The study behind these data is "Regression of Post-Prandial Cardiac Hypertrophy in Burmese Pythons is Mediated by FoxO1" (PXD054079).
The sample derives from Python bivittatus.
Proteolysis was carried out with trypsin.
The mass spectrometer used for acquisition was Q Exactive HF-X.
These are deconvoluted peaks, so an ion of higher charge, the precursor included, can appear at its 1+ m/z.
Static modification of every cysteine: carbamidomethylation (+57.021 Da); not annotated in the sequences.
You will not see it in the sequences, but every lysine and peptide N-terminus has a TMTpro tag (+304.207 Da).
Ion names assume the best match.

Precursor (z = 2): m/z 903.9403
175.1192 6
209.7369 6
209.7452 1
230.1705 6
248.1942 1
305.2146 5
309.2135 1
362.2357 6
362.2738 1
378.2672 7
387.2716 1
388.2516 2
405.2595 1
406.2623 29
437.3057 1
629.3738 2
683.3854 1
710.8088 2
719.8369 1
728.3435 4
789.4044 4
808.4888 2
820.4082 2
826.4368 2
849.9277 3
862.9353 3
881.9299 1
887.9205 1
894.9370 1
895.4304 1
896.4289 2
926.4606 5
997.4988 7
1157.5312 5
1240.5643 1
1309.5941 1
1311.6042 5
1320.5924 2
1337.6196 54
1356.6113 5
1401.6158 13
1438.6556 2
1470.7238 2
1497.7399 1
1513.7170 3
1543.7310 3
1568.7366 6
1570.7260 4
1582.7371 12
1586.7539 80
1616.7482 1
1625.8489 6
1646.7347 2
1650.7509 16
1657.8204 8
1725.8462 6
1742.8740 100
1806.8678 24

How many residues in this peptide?
A total of 12 residues.

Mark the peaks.
y1+ 175.1192; whole tag 305.2146; a1+ 378.2672; y3+ 387.2716; b1+ 406.2623; y5+ 629.3738; b9++ 710.8088; y6+ 789.4044; precursor-H2O++ 894.9370; precursor-NH3++ 895.4304; y7+ 926.4606; y8+ 997.4988; y9+ 1157.5312; y10-CH4SO+ 1240.5643; y11-CH4SO+ 1337.6196; b9-CH4SO+ 1356.6113; y11+ 1401.6158; precursor+ 1806.8678

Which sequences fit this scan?
TPM[Oxidation]CAHCNQVIR [0.99]